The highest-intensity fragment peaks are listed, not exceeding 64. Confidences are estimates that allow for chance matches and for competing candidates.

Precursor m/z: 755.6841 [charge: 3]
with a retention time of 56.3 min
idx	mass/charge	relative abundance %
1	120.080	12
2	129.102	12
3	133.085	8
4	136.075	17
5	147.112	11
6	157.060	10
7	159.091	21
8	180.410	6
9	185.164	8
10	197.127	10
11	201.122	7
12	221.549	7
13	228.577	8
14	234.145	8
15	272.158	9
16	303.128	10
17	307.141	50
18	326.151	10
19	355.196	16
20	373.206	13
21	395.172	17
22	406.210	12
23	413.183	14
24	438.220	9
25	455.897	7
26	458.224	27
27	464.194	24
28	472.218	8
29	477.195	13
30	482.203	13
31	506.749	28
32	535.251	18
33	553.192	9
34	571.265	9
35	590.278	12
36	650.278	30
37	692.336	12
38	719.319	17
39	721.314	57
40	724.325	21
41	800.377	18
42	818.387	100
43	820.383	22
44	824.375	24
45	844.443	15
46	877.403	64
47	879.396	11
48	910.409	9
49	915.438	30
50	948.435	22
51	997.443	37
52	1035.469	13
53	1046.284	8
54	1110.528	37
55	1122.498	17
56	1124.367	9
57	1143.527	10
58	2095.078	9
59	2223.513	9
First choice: VPTYDLEPPMSSAGVADEVC[Carbamidomethyl]K (high)
Theoretical neutral mass: 2264.0341 Da
Precursor error: -1.6 ppm
Protein: 2,3-bisphosphoglycerate-independent phosphoglycerate mutase (LOC116302246, A0A6P8IKM3)
Precursor neutral mass: 2264.030 Da
Marked peaks: y1-H2O at 129.102, imm. Y at 136.075, y1 at 147.112, b2 at 197.127, int(SSAG) at 303.128, y2 at 307.141, int(PPM) at 326.151, y3 at 406.210, int(PPMS) at 413.183, int(PTYD) at 477.195, y4 at 535.251, int(PTYDL) at 590.278, y5 at 650.278, int(PTYDLE) at 719.319, y6 at 721.314, y14++ at 724.325, b7-H2O at 800.377, b7 at 818.387, y7 at 820.383, y8 at 877.403, b8 at 915.438, y9 at 948.435, y10 at 1035.469, y11 at 1122.498, b10 at 1143.527

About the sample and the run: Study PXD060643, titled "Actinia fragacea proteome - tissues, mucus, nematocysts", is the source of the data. This one is from Actinia fragacea. Proteins were digested with trypsin. Acquisition was done on Q Exactive HF.